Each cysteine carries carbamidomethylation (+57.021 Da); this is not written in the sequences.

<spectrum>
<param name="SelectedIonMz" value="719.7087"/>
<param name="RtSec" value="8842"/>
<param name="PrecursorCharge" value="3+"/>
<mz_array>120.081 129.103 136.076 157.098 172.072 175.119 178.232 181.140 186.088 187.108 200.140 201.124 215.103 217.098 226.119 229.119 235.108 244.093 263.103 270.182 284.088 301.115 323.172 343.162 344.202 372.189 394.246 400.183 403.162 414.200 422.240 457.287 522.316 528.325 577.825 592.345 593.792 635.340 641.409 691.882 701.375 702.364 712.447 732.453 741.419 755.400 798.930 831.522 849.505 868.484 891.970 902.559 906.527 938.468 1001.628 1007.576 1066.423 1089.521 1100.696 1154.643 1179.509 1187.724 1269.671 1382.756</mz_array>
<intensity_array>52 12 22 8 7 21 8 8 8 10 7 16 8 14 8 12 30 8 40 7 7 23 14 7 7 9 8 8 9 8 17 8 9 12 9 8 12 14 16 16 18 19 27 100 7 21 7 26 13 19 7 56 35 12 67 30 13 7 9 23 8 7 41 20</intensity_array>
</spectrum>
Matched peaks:
| m/z | ion |
|---|---|
| 120.08 | immonium F |
| 136.08 | immonium Y |
| 181.14 | y1 |
| 235.11 | a2 |
| 263.10 | b2 |
| 301.12 | internal GQD |
| 343.16 | internal QDV |
| 344.20 | y2 |
| 400.18 | internal GQDV |
| 414.20 | internal DLGQ |
| 457.29 | y3 |
| 528.33 | y4 |
| 577.83 | y10(2+) |
| 635.34 | y11(2+) |
| 641.41 | y5 |
| 691.88 | y12(2+) |
| 712.45 | y6 |
| 741.42 | y13(2+) |
| 798.93 | y14(2+) |
| 849.51 | y7 |
| 906.53 | y8 |
| 1007.58 | y9 |
| 1154.64 | y10 |
| 1269.67 | y11 |
| 1382.76 | y12 |
Peptide: FDLGQDVIDFTGHALALYR(+6.02)
Estimated confidence: almost certain
PTMs: a heavy SILAC label on R19
Chemical formula: C93[13C]6H147N25O29
Error: +2.1 ppm
Matched intensity: 43%
Bonds covered: 15 of 18
Observed mass: 2156.104 Da

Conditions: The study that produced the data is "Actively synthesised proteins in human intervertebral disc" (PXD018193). Sampled organism(s): Homo sapiens. Sample details: material: nucleus pulposus; clinical group: adolescent idiopathic scoliosis (young, non-degenerated); treatment: ex vivo explant culture with heavy arginine and lysine in hypoxia (1% oxygen); time: 7 days; medium: arginine- and lysine-free alpha-MEM with 10% dialysed FBS, Arg6 and Lys4. The peptides come from proteins digested with trypsin. Fragmentation by HCD; spectra measured on Orbitrap Fusion Lumos.